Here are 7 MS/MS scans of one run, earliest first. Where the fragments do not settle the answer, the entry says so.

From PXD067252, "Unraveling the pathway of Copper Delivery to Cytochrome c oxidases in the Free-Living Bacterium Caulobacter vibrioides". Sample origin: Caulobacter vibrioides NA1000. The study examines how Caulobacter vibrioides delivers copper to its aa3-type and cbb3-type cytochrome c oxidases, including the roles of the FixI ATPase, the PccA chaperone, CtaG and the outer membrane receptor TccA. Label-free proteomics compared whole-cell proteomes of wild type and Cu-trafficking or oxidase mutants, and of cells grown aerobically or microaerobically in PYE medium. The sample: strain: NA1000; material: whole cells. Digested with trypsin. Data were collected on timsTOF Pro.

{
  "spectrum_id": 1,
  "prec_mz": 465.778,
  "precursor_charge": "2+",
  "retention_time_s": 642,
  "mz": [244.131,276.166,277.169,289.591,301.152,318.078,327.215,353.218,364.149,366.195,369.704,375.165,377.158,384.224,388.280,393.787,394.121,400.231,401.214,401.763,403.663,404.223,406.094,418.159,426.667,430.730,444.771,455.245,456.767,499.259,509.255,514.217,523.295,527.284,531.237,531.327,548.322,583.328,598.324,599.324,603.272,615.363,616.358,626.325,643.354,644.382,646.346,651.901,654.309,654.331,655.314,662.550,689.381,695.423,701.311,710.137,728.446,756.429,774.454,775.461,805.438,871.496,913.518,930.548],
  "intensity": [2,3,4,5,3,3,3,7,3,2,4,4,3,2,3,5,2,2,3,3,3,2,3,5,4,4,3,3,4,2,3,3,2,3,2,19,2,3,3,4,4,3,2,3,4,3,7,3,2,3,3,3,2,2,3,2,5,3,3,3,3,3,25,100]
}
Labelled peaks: b3 400.231 | p-H2O^2 456.767 | y5 531.327 | a6 615.363 | b6-NH3 626.325 | b6 643.354 | y6 646.346 | a7 728.446 | b7 756.429 | y7 774.454 | p 930.548
Peptide matches:
- RKDGSVIR | 0.90

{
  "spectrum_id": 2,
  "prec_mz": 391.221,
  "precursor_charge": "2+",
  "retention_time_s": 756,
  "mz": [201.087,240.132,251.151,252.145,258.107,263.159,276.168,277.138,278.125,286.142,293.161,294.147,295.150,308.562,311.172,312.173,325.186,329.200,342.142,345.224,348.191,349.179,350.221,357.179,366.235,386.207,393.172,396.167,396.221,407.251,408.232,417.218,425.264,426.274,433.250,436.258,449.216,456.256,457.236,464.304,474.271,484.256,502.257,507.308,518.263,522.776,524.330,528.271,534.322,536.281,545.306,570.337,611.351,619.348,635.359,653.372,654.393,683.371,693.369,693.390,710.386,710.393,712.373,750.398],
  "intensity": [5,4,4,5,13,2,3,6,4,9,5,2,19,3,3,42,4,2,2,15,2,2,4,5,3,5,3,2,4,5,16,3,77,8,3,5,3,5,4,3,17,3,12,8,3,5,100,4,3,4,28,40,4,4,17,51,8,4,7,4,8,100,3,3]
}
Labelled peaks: int IH 251.151 | b3 258.107 | int GEV 286.142 | y2-NH3 295.150 | y2 312.173 | int VIH 350.221 | b4 357.179 | y3-H2O 407.251 | y3-NH3 408.232 | y3 425.264 | y4-NH3 507.308 | y4 524.330 | y5-H2O 635.359 | y5 653.372 | y6-NH3 693.369 | y6 710.393
Peptide matches:
- AGEVIHR | 0.99

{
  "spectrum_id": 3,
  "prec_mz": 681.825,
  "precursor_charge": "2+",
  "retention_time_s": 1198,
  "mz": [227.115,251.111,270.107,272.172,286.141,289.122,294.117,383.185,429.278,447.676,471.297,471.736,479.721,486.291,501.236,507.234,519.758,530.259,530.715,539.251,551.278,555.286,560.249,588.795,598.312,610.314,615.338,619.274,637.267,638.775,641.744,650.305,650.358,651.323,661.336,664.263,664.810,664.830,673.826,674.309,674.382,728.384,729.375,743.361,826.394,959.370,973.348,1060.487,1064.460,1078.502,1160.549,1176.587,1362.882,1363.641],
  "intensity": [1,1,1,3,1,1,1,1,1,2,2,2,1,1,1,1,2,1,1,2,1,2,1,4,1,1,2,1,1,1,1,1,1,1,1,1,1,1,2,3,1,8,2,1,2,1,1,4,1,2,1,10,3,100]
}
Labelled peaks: y2 272.172 | b3 286.141 | y9-H2O^2 530.259 | y10^2 588.795 | y6 728.384 | y7-NH3 826.394 | y9-NH3 1060.487 | y10 1176.587
Peptide matches:
- GEVSFDNEGRPR | 0.90

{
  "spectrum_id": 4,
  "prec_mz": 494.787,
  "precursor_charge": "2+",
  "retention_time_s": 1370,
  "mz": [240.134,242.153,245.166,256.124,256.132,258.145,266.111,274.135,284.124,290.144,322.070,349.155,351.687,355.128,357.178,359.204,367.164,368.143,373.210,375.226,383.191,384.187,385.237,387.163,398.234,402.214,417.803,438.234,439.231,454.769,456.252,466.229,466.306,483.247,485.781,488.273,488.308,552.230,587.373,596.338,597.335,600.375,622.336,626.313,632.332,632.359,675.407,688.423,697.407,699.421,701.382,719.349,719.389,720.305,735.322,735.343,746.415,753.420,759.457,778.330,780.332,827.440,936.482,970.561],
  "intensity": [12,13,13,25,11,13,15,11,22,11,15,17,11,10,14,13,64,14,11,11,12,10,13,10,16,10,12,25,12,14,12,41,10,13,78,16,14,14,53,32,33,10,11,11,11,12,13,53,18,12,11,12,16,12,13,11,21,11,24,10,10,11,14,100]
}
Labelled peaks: y2-H2O 258.145 | b3-NH3 284.124 | int TATV 373.210 | y3 375.226 | b4-H2O 384.187 | b5-H2O 483.247 | p-H2O^2 485.781 | y4 488.308 | y5 587.373 | b6-H2O 596.338 | b6-NH3 597.335 | y6 688.423 | y7 759.457
Peptide matches:
- QTATVLVEK | 0.99

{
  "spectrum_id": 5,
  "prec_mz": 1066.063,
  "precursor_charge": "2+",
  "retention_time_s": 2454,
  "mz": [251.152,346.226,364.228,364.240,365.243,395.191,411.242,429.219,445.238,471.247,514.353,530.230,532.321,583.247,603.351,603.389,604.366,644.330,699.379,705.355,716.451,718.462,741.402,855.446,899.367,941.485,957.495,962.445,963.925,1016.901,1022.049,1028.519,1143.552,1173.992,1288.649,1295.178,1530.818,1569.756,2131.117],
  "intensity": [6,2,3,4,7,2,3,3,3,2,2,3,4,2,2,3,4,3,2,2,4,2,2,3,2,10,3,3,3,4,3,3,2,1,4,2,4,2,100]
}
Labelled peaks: b2 251.152 | b3-H2O 346.226 | b3 364.240 | y5 445.238 | b5 532.321 | b6 603.351 | b7 716.451 | b19^2 957.495
Peptide matches:
- IHIPAALQPYMGGVTHIGGQA | 0.90

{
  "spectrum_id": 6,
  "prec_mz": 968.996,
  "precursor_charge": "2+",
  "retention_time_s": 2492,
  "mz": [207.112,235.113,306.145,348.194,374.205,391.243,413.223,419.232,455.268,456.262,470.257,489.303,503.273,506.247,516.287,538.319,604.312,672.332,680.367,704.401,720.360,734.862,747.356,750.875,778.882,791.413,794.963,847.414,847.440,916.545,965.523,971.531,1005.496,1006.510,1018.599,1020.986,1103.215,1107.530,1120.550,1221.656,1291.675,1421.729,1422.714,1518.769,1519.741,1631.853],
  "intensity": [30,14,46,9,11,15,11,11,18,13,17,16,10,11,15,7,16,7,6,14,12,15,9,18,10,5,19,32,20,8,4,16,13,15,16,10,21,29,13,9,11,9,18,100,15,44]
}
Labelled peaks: a2 207.112 | b2 235.113 | b3 306.145 | int ALPM 413.223 | b4 419.232 | b5 516.287 | y15-H2O^2 750.875 | y8 847.440 | y10 1005.496 | y14 1421.729 | y15 1518.769 | b15 1519.741 | y16 1631.853
Peptide matches:
- YAALPMALTGTLSNDTAAR | 0.90

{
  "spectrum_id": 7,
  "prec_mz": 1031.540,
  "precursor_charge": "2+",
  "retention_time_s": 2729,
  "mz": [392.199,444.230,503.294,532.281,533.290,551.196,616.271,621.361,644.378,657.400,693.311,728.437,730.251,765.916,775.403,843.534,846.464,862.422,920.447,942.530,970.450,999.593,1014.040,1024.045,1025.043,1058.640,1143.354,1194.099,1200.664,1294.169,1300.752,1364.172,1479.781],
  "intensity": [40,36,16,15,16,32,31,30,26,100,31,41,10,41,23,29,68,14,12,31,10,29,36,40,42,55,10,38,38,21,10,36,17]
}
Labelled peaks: int IC[Carbamidomethyl]AV 444.230 | b5 532.281 | y7 657.400 | y8 728.437 | y17^2 765.916 | b8 862.422 | y11 999.593 | y14 1200.664
Peptide matches:
- VDGFIC[Carbamidomethyl]AVGSGGTLAGVAAALR | 0.60
- other | 0.40